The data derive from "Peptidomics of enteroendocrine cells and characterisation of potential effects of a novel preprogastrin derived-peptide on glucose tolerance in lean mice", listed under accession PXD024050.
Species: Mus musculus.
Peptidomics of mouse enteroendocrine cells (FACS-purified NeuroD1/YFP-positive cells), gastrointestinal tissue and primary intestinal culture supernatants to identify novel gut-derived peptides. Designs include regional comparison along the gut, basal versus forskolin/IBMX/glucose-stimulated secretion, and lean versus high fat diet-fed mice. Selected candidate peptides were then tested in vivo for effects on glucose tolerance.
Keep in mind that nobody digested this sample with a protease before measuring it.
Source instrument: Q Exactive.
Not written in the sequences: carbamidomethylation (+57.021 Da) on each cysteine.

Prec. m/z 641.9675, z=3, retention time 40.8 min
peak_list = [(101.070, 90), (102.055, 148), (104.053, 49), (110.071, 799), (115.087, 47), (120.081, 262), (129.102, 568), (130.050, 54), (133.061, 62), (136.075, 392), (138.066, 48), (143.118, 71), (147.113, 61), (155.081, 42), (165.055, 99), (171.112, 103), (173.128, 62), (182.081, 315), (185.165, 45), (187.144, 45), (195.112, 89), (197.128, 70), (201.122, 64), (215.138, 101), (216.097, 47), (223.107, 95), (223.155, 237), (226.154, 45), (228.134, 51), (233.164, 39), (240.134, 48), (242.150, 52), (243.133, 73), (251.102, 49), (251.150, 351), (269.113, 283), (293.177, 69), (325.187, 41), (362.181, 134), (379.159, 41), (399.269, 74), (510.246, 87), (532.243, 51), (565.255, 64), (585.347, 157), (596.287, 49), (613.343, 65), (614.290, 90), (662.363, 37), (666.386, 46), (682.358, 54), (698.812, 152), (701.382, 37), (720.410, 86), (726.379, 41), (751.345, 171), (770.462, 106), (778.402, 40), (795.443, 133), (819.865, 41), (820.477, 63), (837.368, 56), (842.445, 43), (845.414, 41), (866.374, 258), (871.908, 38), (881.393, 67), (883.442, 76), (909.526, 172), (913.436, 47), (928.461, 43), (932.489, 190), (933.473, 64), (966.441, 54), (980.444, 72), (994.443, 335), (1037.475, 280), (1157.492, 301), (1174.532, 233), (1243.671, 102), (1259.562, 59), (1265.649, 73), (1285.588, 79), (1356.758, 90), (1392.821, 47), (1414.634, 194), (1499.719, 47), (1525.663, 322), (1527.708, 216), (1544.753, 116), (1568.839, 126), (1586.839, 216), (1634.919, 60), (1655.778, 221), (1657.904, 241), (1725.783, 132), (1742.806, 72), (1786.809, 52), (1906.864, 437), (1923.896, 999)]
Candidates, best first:
  HLEFSHDQYKELQSY (99%)
Error: +0.4 ppm
Explained intensity: 46%
Order taken from the database: E3-S5
Annotated peaks: 101.070 imm. Q, 102.055 imm. E, 110.071 imm. H, 120.081 imm. F, 136.075 imm. Y, 182.081 y1+, 215.138 internal LE-CO, 216.097 internal QS, 223.155 a2+, 242.150 internal LQ, 243.133 internal LE, 251.102 y2-H2O+, 251.150 b2+, 269.113 y2+, 362.181 b3-H2O+, 379.159 y3-H2O+, 510.246 y4+, 596.287 b5-H2O+, 614.290 b5+, 698.812 b11-H2O++, 751.345 b6+, 819.865 b13-NH3++, 837.368 y13++, 866.374 b7+, 871.908 b14++, 913.436 y7-NH3+, 966.441 a8+, 994.443 b8+, 1157.492 b9+, 1285.588 b10+, 1414.634 b11+, 1499.719 a12+, 1527.708 b12+, 1655.778 b13+, 1725.783 b14-NH3+, 1742.806 b14+, 1786.809 y14+